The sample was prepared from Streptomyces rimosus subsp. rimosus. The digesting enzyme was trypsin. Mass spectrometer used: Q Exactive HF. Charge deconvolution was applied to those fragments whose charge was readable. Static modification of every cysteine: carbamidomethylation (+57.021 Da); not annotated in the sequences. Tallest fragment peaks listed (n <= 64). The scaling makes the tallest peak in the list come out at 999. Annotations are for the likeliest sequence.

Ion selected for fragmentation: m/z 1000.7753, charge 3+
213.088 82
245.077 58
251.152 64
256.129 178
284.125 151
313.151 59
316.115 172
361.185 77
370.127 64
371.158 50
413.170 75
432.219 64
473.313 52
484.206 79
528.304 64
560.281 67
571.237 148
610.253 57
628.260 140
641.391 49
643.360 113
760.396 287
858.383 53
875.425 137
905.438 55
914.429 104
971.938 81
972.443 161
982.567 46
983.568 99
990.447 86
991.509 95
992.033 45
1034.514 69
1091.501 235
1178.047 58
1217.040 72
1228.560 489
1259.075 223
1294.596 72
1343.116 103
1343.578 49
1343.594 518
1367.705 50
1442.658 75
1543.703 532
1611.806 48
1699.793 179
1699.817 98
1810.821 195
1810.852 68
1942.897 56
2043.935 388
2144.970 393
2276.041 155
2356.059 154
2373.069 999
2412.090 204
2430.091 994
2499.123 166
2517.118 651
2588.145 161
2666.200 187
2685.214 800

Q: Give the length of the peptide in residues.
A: It has 29 residues.

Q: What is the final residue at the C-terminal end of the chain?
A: Residue: arginine (R).

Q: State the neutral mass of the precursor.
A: Evaluating 3 × (m/z − 1.00728) gives 2999.304 Da.

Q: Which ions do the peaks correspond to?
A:
- 213.088: internal-DP
- 245.077: internal-ED
- 256.129: internal-PAS
- 284.125: internal-DPA
- 313.151: internal-PASG
- 316.115: b3
- 361.185: y3
- 371.158: internal-DPAS
- 413.170: b4
- 432.219: y4
- 484.206: b5
- 560.281: y5
- 571.237: b6
- 610.253: b7-18
- 628.260: b7
- 760.396: y7
- 875.425: y8
- 914.429: y17^2
- 971.938: y18^2
- 972.443: y9-18
- 990.447: y9
- 1091.501: y10
- 1178.047: y22-18^2
- 1228.560: y11
- 1259.075: y24^2
- 1294.596: y25^2
- 1343.116: y26^2
- 1343.578: y12
- 1442.658: y13
- 1543.703: y14
- 1699.793: y16
- 1810.821: y17-17
- 1942.897: y18
- 2043.935: y19
- 2144.970: y20
- 2276.041: y21
- 2356.059: y22-17
- 2373.069: y22
- 2412.090: y23-18
- 2430.091: y23
- 2499.123: y24-18
- 2517.118: y24
- 2588.145: y25
- 2685.214: y26

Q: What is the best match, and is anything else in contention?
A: AEDPASGPMTTDQGVTVDHTDDSLQAGER
Est. probability: 99%

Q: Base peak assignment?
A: At m/z 2373.069: y22, corresponding to the last 22 residues (PMTTDQGVTVDHTDDSLQAGER), charge 1+.